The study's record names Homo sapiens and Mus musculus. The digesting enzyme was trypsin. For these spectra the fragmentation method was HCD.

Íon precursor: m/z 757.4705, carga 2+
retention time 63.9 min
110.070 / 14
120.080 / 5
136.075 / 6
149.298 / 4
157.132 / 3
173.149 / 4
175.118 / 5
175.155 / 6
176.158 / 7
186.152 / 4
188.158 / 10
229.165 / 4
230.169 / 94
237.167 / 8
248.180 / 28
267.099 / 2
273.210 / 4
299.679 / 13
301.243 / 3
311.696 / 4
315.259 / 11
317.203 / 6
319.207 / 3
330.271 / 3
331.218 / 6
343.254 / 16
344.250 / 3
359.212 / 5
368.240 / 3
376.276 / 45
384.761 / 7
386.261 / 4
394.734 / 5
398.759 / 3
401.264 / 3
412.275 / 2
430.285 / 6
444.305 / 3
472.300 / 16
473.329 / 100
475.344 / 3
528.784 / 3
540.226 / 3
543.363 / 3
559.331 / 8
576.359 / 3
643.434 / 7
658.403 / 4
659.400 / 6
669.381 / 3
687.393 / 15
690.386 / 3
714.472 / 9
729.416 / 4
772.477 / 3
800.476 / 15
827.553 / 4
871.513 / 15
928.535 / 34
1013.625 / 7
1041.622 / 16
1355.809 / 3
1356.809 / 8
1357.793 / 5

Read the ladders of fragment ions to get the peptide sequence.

A precursor at m/z 757.4705 with charge 2+ means a neutral mass of 1512.926 Da.

From a start of water plus a proton (19.018), the y ions read from the C-terminal end:
y1 376.276: +357.258 = K(+229.16)
y2 473.329: +97.053 = P
y4 643.434: +170.105 = a gap that may be A + V, or G + L/I (this step gives no order)
y5 714.472: +71.038 = A
y6 827.553: +113.081 = L/I
From the last y ion to the whole peptide (MH+): 686.38 = a gap that this step does not resolve

b series, read from the N-terminus, beginning at a proton (1.007):
b1 343.254: +342.247 = L/I with the terminal +229.16
b2 472.300: +129.046 = E
b3 559.331: +87.031 = S
b4 687.393: +128.062 = Q
b5 800.476: +113.083 = L/I
b6 871.513: +71.037 = A
b7 928.535: +57.022 = G
b8 1041.622: +113.087 = L/I
Going from the last b ion to the whole peptide (MH+ minus water): 454.30 = a gap that may be K(+229.16) + P (this step gives no order)

The spectrum matches [+229.1629]-LESQLAGIPK[+229.1629], whose calculated mass is 1512.928 Da. The masses do not tell L from I, so that choice is not read from the ladders.

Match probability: 99%
Annotated peaks: {"intact tag": 230.169, "a1": 315.259, "b1": 343.254, "y1": 376.276, "a2": 444.305, "b2": 472.300, "y2": 473.329, "b3": 559.331, "y4": 643.434, "b4-H2O": 669.381, "b4": 687.393, "y5": 714.472, "a5": 772.477, "b5": 800.476, "y6": 827.553, "b6": 871.513, "b7": 928.535, "a8": 1013.625, "b8": 1041.622}